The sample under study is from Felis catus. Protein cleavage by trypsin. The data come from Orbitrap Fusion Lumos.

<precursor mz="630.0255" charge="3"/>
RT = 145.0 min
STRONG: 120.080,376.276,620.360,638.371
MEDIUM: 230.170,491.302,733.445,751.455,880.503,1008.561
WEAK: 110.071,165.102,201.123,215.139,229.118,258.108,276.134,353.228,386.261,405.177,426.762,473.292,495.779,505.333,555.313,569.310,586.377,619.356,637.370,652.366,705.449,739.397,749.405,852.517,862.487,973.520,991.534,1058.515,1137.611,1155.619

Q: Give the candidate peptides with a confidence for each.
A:
1. FK[TMT6plex]DIFQEIFDK[TMT6plex] [near certain, 99%]

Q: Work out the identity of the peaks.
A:
imm F: 120.080
internal DI-CO: 201.123
internal DI: 229.118
tag ion: 230.170
internal QE: 258.108
internal FQ: 276.134
y1: 376.276
internal FQE: 405.177
y2-H2O: 473.292
y2: 491.302
b6-H2O 2+: 495.779
b2: 505.333
b7 2+: 569.310
internal K[TMT6plex]DI: 586.377
b3: 620.360
y3: 638.371
a4: 705.449
b4: 733.445
y4: 751.455
b7: 1137.611
y7: 1155.619